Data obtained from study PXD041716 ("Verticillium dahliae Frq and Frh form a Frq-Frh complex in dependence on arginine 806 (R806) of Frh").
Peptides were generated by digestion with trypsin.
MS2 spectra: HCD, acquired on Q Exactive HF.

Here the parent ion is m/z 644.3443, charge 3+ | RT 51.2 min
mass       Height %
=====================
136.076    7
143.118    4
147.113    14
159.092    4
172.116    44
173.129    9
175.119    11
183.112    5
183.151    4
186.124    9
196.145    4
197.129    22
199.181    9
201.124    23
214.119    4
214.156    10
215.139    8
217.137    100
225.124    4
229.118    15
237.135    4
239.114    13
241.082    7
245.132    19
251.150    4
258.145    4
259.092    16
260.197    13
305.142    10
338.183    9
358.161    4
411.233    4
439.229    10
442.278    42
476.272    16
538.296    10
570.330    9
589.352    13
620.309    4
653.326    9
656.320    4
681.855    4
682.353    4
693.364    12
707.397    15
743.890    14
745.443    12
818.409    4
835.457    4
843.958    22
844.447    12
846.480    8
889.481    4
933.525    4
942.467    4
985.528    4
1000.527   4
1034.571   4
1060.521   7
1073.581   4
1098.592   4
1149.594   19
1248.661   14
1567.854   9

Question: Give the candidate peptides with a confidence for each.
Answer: MITVTHVDTSTGVLSELK
Conf.: 0.99
Alternatives: none close

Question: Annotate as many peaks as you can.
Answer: 147.113 is y1 | 173.129 is internal TV-CO | 183.112 is internal TV-H2O | 197.129 is internal IT-H2O | 201.124 is internal TV | 215.139 is internal IT | 217.137 is a2 | 237.135 is internal HV | 239.114 is internal TH | 245.132 is b2 | 258.145 is internal TGV | 260.197 is y2 | 338.183 is internal VTH | 439.229 is internal TVTH | 476.272 is y4 | 589.352 is y5 | 693.364 is y13 2+ | 743.890 is y14 2+ | 745.443 is y7 | 843.958 is y16 2+ | 846.480 is y8 | 933.525 is y9 | 1034.571 is y10 | 1149.594 is y11 | 1248.661 is y12 | 1567.854 is y15-H2O

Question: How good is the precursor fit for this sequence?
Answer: Theory gives m/z 644.3433; the error is then +1.5 ppm.

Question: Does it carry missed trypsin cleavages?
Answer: Missed sites: 0.